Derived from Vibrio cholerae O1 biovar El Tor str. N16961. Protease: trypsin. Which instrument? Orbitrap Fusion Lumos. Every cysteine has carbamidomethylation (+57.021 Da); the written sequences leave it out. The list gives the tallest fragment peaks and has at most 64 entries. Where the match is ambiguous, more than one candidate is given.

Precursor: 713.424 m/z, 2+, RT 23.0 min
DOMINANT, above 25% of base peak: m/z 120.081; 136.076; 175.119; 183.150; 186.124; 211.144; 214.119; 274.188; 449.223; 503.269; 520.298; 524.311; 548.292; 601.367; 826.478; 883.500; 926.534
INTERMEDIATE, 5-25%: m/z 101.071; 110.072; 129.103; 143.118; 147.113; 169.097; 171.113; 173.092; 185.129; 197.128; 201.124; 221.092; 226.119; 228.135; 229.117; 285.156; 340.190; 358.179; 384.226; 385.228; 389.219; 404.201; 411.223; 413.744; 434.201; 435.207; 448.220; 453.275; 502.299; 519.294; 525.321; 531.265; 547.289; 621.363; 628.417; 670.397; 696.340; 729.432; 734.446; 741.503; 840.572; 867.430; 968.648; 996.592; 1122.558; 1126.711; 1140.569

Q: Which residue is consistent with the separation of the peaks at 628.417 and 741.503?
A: The interval measures 113.086 and matches leucine or isoleucine (L/I), residue mass 113.084.

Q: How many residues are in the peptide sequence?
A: 15 residues in total.

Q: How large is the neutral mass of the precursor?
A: First m/z − 1.00728, then × 2: 1424.833 Da.

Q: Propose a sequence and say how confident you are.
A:
* LGEGTGAVLALGLVR: 99%

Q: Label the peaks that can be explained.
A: 175.119 is y1+, 274.188 is y2+, 628.417 is y6+, 741.503 is y7+, 840.572 is y8+, 1126.711 is y12+, 171.113 is b2+, 143.118 is a2+

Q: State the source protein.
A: Nicotinate-nucleotide--dimethylbenzimidazole phosphoribosyltransferase (cobT, Q9KSL9), residues 308 to 322.

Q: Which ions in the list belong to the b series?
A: b2.

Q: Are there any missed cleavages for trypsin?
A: None were missed.